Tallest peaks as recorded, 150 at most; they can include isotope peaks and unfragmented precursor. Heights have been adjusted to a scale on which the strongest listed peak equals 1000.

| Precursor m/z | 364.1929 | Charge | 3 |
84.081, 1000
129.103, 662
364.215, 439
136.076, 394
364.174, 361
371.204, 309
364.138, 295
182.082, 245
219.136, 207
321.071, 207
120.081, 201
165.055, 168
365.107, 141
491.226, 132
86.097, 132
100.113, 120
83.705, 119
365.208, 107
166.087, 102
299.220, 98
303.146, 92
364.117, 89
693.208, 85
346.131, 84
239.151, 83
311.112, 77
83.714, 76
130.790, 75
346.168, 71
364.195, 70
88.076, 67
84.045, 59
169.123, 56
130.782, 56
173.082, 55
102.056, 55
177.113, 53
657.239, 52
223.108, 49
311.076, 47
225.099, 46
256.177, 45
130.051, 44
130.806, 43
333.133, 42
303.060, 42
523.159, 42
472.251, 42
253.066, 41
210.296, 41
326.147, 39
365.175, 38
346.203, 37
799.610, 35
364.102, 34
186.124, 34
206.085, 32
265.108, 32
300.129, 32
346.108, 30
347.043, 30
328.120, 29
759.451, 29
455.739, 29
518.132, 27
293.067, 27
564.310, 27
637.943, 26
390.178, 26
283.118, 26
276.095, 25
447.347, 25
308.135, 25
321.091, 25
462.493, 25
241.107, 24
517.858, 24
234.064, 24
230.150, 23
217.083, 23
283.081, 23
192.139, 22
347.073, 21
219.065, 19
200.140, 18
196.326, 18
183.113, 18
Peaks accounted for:
166.087: y1
303.146: y2
390.178: y3
491.226: y4
256.177: b2
371.204: b3
472.251: b4
239.151: b2-17
364.195: precursor^3
84.081: imm. K-17
120.081: imm. F
Peptide matches:
  VRDTKTSHF (99%)
Molecular formula: C47H75N15O15 | Calculated mass: 1089.5567 Da | Error: +0.1 ppm | Explained intensity: 26% | Bond coverage: 7 of 8 | Protein match: DnaJ homolog subfamily C member 11 (DNAJC11, Q9NVH1) | Position in protein: 285-293 | Species: Homo sapiens | Neutral mass: 1089.557 Da | Stretches of unproven order: V1-R2

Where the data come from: Sample: Homo sapiens. The sample: material: leukemic blasts; clinical group: acute myeloid leukemia; extract: MHC class I peptides. The analysis was done without digesting the sample with a protease. Mass spectrometer: Q Exactive HF.